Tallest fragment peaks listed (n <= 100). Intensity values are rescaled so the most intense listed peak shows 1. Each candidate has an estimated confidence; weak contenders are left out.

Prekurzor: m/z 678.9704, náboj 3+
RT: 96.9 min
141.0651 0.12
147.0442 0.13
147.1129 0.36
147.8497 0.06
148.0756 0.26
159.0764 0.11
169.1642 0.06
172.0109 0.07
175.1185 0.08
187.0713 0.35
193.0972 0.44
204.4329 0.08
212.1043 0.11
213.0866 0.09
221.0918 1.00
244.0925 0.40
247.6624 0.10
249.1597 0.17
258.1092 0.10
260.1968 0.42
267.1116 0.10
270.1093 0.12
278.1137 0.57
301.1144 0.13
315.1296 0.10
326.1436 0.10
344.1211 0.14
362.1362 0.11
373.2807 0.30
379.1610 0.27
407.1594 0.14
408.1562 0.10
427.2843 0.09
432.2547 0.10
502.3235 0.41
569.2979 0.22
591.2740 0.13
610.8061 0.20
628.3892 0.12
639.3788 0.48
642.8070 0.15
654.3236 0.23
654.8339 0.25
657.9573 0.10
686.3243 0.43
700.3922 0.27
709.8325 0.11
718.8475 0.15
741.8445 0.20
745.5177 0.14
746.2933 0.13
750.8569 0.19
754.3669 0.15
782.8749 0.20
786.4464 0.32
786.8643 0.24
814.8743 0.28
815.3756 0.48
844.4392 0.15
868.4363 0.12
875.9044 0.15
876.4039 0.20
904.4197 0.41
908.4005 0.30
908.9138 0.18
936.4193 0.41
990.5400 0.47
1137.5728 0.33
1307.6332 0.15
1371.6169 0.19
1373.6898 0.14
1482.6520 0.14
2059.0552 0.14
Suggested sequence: YGGEGAESM[Oxidation]M[Oxidation]GFFHELLK (high, 99%)
Precursor error: +1.5 ppm
Bond coverage: 14 of 17
Neutral mass: 2033.889 Da
Residues the ladder does not order: G5-E7, G11-F12
Peak identities:
ion	m/z
y(1)	147.1129
y(2)	260.1968
y(3)	373.2807
y(4)	502.3235
y(5)	639.3788
y(6)	786.4464
y(8)	990.5400
y(9)	1137.5728
y(10)++	642.8070
y(11)++	686.3243
y(14)++	814.8743
y(17)++	936.4193
b(2)	221.0918
b(3)	278.1137
b(4)	407.1594
y(10)-CH4SO++	610.8061
y(11)-CH4SO++	654.3236
y(12)-H2O++	741.8445
y(14)-CH4SO++	782.8749
y(17)-CH4SO++	904.4197
a(2)	193.0972
a(4)	379.1610
internal GE-CO	159.0764
internal GE	187.0713
internal GGE	244.0925
internal EGA	258.1092
internal GGEG	301.1144
internal GEGA	315.1296
y(14)++ isotope	815.3756

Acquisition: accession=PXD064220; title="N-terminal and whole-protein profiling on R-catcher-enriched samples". Sample organism: Homo sapiens. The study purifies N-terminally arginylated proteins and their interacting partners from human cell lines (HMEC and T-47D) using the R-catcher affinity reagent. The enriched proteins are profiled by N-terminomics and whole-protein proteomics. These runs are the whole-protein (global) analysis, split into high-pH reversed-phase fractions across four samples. Recorded for this sample: material: cell line lysate, R-catcher-enriched proteins; treatment: R-catcher pull-down (N-terminal arginylation binder); extract: whole-protein tryptic digest, high-pH RPLC fractionated; fraction: high-pH fraction 09. Digest: trypsin. Acquired on Q Exactive with HCD.